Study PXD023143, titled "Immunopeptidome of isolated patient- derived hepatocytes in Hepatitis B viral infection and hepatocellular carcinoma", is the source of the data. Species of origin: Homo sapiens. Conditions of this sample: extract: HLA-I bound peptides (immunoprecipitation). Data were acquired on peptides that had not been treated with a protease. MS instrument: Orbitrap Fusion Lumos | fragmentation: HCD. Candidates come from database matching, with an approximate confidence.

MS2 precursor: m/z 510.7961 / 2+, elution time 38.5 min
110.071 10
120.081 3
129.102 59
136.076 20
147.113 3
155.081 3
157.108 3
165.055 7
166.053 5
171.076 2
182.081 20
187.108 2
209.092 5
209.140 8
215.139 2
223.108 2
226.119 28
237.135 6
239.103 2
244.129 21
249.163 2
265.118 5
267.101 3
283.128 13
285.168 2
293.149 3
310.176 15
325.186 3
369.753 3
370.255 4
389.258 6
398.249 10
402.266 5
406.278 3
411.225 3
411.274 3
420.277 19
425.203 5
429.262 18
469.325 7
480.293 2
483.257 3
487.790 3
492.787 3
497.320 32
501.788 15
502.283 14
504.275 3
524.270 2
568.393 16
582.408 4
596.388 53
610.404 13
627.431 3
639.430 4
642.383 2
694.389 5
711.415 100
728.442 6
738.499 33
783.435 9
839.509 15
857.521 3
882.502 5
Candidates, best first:
* RQIVVDKY (confidence 0.99)
Modifications: none
Chemical formula: C46H77N13O13
Calculated monoisotopic mass: 1019.5764 Da
Precursor error: +1.2 ppm
Intensity explained: 53%
Taxon: Homo sapiens
Order not fixed by the main ion series: R1-Q2
Assignments:
  711.415 b6
  596.388 b5
  497.320 b4
  244.129 internal-DK
  182.081 y1
  136.076 imm. Y
  568.393 a5
  501.788 prec-H2O(2+)
  310.176 y2
  839.509 b7
  502.283 prec-NH3(2+)
  398.249 b3
  469.325 a4
  425.203 y3
  694.389 b6-NH3
  370.255 a3
  293.149 y2-NH3
  249.163 b4(2+)
  285.168 b2
  480.293 b4-NH3
  524.270 y4